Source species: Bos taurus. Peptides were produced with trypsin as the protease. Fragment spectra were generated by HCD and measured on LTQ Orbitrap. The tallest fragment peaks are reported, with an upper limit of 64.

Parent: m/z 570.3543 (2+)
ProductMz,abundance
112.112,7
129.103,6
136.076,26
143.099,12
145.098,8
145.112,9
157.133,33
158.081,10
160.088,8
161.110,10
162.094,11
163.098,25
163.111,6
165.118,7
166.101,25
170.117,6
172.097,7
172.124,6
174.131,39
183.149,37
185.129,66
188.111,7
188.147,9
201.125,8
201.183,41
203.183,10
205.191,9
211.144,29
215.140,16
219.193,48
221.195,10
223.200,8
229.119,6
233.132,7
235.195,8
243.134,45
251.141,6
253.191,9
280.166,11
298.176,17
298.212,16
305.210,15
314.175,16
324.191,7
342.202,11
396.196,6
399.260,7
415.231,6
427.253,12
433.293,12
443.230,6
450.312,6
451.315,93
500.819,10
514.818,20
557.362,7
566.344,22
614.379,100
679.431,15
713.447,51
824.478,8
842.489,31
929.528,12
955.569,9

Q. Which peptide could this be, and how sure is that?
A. LALEVYK(itraq8) - 0.98

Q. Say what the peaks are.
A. [(614.379, "y2"), (451.315, "y1"), (185.129, "b2"), (713.447, "y3"), (157.133, "a2"), (842.489, "y4"), (136.076, "immonium Y"), (298.212, "b3"), (305.210, "whole tag"), (427.253, "b4"), (342.202, "int(LEV)"), (955.569, "y5"), (824.478, "y4-H2O"), (399.260, "a4"), (324.191, "int(LEV-H2O)")]

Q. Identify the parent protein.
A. C4b-binding protein alpha chain (C4BPA, Q28065), residues 570 to 576; it is shared, with other genes numbering 1.

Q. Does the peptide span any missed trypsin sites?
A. No.

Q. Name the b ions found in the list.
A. b2, b3 and b4.